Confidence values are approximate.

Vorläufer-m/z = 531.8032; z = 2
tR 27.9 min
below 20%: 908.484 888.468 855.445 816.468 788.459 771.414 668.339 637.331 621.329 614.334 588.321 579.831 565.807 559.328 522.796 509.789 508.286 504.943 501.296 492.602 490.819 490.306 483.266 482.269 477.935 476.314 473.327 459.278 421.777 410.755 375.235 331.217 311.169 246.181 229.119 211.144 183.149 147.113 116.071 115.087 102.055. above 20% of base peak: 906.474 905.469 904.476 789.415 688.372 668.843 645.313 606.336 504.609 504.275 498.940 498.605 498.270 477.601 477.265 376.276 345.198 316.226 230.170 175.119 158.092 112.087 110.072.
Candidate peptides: {"(tmt)-TVEETVR": 0.98}
Modifications: a TMT 6/10/11-plex tag on the N-terminus
Calculated monoisotopic mass: 1061.5920 Da
Error: -0.1 ppm
Share of listed intensity explained: 25%
Backbone bonds with an ion: 5 of 6
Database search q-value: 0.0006
Protein match: Threonine--tRNA ligase 1, cytoplasmic (Tars1, Q9D0R2)
Location: 699-705
Order not fixed by the main ion series: V2-E3
Assigned peaks:
102.06: E immonium
112.09: R-NH3 immonium
158.09: y1-NH3
175.12: y1
230.17: tag ion
331.22: b1
375.24: y3
504.28: y4
522.80: precursor-H2O++
559.33: b3
688.37: b4
771.41: b5-H2O
789.42: b5

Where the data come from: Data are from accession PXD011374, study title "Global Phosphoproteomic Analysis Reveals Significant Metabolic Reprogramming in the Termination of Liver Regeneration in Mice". The sample comes from Mus musculus. Conditions of this sample: material: liver; extract: phosphopeptides (IMAC enrichment). Digestion: trypsin. Mass spectrometer: Q Exactive Plus. Fragmentation method: HCD.